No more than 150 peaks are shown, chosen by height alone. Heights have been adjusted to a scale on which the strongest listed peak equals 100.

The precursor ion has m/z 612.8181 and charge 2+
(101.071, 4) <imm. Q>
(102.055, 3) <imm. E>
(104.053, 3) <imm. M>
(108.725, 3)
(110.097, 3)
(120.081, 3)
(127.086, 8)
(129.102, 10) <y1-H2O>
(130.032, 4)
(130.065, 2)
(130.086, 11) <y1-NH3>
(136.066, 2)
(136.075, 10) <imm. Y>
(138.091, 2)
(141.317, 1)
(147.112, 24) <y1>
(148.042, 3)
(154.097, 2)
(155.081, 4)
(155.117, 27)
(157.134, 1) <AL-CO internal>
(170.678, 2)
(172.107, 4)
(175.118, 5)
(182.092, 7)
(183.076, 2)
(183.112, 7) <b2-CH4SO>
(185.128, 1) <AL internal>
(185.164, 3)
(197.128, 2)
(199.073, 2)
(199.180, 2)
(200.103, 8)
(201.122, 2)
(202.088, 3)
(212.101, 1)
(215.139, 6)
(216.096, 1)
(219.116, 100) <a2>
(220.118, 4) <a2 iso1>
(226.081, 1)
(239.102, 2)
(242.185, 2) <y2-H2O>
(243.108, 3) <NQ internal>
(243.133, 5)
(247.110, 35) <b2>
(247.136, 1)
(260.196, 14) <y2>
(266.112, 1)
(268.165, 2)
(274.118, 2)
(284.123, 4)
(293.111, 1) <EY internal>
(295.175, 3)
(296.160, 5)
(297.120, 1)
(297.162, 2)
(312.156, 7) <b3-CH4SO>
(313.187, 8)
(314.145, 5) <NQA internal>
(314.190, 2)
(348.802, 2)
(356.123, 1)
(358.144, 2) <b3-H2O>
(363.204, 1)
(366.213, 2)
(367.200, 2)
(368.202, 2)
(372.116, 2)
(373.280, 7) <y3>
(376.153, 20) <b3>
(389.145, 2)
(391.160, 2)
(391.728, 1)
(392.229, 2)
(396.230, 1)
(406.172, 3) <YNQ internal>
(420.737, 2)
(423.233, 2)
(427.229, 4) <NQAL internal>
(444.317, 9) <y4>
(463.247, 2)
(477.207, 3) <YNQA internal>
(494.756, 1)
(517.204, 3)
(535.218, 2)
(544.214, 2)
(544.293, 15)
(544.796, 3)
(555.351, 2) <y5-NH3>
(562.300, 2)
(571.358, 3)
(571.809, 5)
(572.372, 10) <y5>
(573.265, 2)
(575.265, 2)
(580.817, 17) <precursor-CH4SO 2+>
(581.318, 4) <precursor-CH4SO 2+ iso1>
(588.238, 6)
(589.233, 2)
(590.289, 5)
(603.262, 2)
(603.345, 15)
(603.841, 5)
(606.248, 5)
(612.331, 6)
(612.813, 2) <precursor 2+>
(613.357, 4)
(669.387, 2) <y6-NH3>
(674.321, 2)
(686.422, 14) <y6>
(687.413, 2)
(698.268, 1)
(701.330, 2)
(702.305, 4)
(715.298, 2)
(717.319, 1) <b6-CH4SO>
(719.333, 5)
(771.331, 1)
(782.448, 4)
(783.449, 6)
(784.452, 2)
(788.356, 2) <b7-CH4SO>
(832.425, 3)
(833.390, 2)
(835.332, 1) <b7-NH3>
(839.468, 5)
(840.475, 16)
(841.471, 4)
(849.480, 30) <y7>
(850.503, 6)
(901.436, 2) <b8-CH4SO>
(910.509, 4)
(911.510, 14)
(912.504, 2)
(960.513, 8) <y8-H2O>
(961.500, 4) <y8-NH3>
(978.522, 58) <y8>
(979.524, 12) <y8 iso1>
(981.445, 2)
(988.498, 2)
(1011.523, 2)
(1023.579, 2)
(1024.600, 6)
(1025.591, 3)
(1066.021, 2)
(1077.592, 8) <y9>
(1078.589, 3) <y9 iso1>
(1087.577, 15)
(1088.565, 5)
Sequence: M[Oxidation]VEYNQALIK (prob. 99%)
PTMs: oxidation on M1; Monoisotopic mass: 1223.6220 Da; Mass error: -0.3 ppm; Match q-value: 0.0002; Source protein: magnesium-protoporphyrin IX monomethyl ester (oxidative) cyclase (AXG93_3884s1390, A0A176WAM2); Protein positions: 355-364; Protein's organism: Marchantia polymorpha; Residues the ladder does not order: none
Another precursor seems to contribute: QALAGPNPSVIR [z=2] - 175.118 = y1, 200.103 = b2, 313.187 = b3, 571.358 = y5, 782.448 = y7, 839.468 = y8, 910.509 = y9

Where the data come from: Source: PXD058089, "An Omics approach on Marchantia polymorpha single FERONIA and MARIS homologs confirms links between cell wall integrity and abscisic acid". The sample was obtained from Marchantia polymorpha. Recorded for this sample: run type: fraction series; material: thallus with rhizoids; pooled conditions: Tak-1, Tak-2, Mpfer-1, Mpmri-1; extract: strong cation exchange fractionation; fraction: SCX fraction 5. For digestion, trypsin was used. For these measurements the instrument was Q Exactive Plus and fragmentation was done by HCD.